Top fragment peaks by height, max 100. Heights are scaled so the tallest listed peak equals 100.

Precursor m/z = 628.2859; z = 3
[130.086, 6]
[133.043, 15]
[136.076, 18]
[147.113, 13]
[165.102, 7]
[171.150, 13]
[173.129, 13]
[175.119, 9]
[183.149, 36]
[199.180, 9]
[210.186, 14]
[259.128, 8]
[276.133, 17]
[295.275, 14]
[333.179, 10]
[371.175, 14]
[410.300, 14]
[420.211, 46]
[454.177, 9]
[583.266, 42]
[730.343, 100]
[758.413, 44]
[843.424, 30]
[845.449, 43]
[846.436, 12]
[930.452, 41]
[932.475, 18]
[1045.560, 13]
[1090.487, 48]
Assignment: AGFFC(+57.02)PIC(+57.02)SLFYSGEK (very high)
Modified residues: carbamidomethylation on C5 and carbamidomethylation on C8 | Backbone bonds with an ion: 9 of 15 | Source protein: Zinc finger protein 638 (ZNF638, Q14966) | Order not shown by the fragments: A1-F3, F4-I7, G14-E15
Labelled peaks:
y6: 730.343
y9: 1090.487
y4: 420.211
y5: 583.266
y8: 930.452
y7: 843.424
immonium Y: 136.076
b3: 276.133
immonium C(cam): 133.043
internal-C(+57.02)PI: 371.175
y1: 147.113
y3: 333.179
y2-17: 259.128
y1-17: 130.086

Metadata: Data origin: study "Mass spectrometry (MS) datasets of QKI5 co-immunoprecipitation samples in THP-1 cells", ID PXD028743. The sample derives from Homo sapiens. Cleavage enzyme: trypsin. Setup: Q Exactive, HCD.